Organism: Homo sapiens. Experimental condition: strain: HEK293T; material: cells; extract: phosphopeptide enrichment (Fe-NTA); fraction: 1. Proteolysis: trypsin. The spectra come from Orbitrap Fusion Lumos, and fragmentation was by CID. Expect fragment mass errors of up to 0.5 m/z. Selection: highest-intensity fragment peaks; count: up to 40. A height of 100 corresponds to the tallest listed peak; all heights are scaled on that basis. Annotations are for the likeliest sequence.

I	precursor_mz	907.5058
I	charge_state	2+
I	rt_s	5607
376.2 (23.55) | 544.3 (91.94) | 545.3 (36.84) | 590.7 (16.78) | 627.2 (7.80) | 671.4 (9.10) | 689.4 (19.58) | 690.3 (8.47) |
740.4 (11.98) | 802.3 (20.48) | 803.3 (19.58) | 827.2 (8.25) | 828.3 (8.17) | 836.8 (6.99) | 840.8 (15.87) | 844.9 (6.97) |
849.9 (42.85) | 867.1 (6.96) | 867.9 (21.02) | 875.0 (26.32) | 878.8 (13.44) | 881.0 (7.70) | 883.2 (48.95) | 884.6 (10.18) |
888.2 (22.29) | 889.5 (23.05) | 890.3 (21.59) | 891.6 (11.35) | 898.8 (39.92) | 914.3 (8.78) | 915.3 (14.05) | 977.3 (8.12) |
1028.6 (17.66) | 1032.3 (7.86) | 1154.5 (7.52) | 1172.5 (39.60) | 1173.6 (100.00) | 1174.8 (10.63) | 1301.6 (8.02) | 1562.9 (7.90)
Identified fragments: 376.2 [y1], 544.3 [y3], 689.4 [b5], 802.3 [b6], 889.5 [b7], 627.2 [y4-H3PO4], 671.4 [b5-H2O], 1172.5 [b10-H3PO4], 740.4 [y5-H3PO4 or y12-H2O++], 898.8 [prec-H2O++], 545.3 [y3 isotope], 690.3 [b5 isotope]
Peptide call: [TMT6plex]-SVSSVLSSLT[Phospho]PAK[TMT6plex] [likely]; or [TMT6plex]-SVSSVLSS[Phospho]LTPAK[TMT6plex] [unlikely]
Localization is not certain.
Neutral mass: 1812.997 Da